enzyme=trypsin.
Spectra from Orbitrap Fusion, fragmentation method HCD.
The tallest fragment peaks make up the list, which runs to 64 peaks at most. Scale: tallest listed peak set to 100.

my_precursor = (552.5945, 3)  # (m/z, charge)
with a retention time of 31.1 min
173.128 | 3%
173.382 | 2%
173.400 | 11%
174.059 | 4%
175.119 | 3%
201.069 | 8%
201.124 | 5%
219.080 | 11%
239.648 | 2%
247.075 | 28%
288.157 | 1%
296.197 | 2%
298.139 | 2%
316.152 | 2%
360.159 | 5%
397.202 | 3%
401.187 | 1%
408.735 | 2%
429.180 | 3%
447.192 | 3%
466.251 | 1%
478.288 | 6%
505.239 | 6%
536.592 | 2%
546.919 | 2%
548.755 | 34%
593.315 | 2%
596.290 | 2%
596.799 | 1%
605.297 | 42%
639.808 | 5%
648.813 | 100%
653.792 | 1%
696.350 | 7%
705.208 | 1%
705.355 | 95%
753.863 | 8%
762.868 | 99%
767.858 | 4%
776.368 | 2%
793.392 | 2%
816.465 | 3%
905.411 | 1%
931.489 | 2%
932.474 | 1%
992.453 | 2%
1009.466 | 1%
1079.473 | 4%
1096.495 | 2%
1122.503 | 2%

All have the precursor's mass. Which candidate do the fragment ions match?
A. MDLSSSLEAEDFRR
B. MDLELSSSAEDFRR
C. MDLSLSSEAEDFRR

Answer: C, MDLSLSSEAEDFRR.

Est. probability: 99%
Peak assignments: 648.813 y11 2+, 762.868 y13 2+, 705.355 y12 2+, 605.297 y10 2+, 548.755 y9 2+, 247.075 b2, 219.080 a2, 753.863 y13-H2O 2+, 696.350 y12-H2O 2+, 505.239 y8 2+, 478.288 y3, 360.159 b3, 201.124 internal LS, 639.808 y11-H2O 2+, 1079.473 y9-NH3, 429.180 b4-H2O, 397.202 y6 2+, 175.119 y1, 173.128 internal LS-CO, 447.192 b4, 546.919 precursor-NH3 3+, 992.453 y8-NH3, 776.368 y6-NH3, 316.152 internal DLS, 596.290 y10-H2O 2+, 298.139 internal DLS-H2O, 239.648 y3 2+, 793.392 y6, 593.315 y4, 1096.495 y9, 1009.466 y8, 905.411 y7-NH3, 288.157 y4-H2O 2+